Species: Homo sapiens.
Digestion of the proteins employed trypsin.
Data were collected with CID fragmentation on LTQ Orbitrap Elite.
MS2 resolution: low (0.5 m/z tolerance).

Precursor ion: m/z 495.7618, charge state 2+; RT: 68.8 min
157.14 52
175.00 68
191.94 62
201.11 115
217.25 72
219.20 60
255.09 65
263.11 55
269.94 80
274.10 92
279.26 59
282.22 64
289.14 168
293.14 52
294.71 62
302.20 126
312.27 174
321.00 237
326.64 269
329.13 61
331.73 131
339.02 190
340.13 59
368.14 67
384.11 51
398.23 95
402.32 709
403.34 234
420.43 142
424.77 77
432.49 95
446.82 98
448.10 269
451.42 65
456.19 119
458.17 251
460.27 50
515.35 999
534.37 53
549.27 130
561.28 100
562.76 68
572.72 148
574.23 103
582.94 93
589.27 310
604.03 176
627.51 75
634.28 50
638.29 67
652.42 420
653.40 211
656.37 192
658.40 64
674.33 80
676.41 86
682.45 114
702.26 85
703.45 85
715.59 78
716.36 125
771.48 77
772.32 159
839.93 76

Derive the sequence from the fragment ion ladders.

For precursor m/z 495.7618 and charge 2+: neutral mass 989.509 Da.

y series read C-terminus first; origin at water plus a proton (19.018):
y1 175.00: +155.98 = R
y2 289.14: +114.14 = N
y3 402.32: +113.18 = L/I
y4 515.35: +113.03 = L/I
y5 652.42: +137.07 = H
Beyond the last y ion, up to the whole peptide (MH+): 338.10 = residues left unassigned

b ladder as read from the N-terminus, with a proton (1.007) as the base:
b? 191.94: +190.93 = residues left unassigned
b? 339.02: +147.08 = F
b? 589.27: +250.25 = a gap that may be H + L/I, or S + Y (this step gives no order)
b? 702.26: +112.99 = L/I
How far from the last b ion to MH+ minus water? 270.25 = a gap that may be N + R (this step gives no order)

Putting the steps together: {190.93}FHLLNR. This is not a full sequence. L is written for L/I.

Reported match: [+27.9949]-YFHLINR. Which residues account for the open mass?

- [+27.9949]-Y: calculated 191.058, observed 190.93
Calculated mass 989.508 Da; observed 989.509 Da.

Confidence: 0.85
Explained peaks: 515.35 y4, 402.32 y3, 652.42 y5, 589.27 b4, 448.10 a3, 458.17 b3-H2O, 403.34 y3 iso1, 653.40 y5 iso1, 339.02 b2, 289.14 y2, 561.28 a4, 702.26 b5, 674.33 a5, 175.00 y1, 191.94 b1, 157.14 y1-H2O